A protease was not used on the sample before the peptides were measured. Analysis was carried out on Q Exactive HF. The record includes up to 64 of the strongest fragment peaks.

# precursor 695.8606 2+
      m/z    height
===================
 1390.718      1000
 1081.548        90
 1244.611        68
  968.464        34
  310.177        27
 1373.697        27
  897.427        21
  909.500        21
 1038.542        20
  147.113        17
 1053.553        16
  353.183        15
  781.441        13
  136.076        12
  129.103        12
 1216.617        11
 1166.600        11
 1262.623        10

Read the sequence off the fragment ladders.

The precursor's neutral mass is 1389.707 Da, given m/z 695.8606 and charge 2+.

Beginning at water plus a proton (19.018), read the y ions from the C-terminus:
y1 147.113: +128.095 = K
y2 310.177: +163.064 = Y
y? 781.441: +471.264 = unidentified residues
y? 909.500: +128.059 = Q
y? 1038.542: +129.042 = E
y? 1166.600: +128.058 = Q
MH+ - last y ion: 224.11 = unidentified residues

For the b series, read from the N-terminus and start from a proton (1.007):
b? 353.183: +352.176 = unidentified residues
b? 897.427: +544.244 = unidentified residues
b? 968.464: +71.037 = A
b? 1081.548: +113.084 = L/I
b? 1244.611: +163.063 = Y
From the final b ion to the full peptide (MH+, water subtracted): 128.09 = K

Joining the ladders at b 897.427 and y 781.441: 287.15 = perhaps M + R, or T + W (order unknown)

Sequence with mass gaps: [gap 224.11]QEQ[gap 287.15]ALYK. L is written for L/I.

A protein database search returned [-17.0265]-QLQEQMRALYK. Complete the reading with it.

[-17.0265]-QL weighs 224.116, for the gap of 224.11.
MR weighs 287.142, for the gap of 287.15.
Its calculated mass is 1389.707 Da, and the precursor gives 1389.707.

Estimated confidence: secure, 99%
Labelled peaks: y1-H2O 129.103, immonium Y 136.076, y1 147.113, y2 310.177, b3 353.183, y6 781.441, b7 897.427, y7 909.500, b8 968.464, y8 1038.542, a9 1053.553, b9 1081.548, y9 1166.600, a10 1216.617, b10 1244.611, p 1390.718